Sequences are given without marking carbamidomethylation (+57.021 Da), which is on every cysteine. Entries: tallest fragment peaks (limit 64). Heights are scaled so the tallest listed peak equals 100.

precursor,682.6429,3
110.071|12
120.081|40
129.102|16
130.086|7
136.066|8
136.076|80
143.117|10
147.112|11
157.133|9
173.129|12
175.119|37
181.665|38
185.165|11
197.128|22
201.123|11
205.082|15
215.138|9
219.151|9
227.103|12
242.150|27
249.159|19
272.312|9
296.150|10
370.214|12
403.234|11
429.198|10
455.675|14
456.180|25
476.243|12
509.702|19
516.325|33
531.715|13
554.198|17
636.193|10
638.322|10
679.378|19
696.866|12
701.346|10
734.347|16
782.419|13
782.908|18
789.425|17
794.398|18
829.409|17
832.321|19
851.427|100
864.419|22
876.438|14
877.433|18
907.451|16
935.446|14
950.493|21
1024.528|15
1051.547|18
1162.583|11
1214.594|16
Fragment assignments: y1 +R at 175.119, y3 +LD at 403.234, y5 +YL at 679.378, y6 +D at 794.398, y7 +G at 851.427, y8 +V at 950.493, y9 +T at 1051.547, y10 +Y at 1214.594, b6 at 636.193, b8 +PV at 832.321, y12-H2O++ at 696.866, Y immonium at 136.076
Hits:
#1 SDACSDPVYTVGDYLLDR | 0.99
PTMs: only the fixed ones; Theoretical neutral mass: 2044.9048 Da; Error: +1.0 ppm; Explained intensity: 35%; Bonds covered: 9 of 17; Neutral mass: 2044.907 Da; Order not fixed by the main ion series: S1-D6, P7-V8, Y14-L15, L16-D17

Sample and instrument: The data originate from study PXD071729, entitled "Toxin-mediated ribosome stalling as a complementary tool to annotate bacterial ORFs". The sample analysed here came from Mycobacterium tuberculosis H37Rv. Digest: trypsin. Recorded on Orbitrap Eclipse.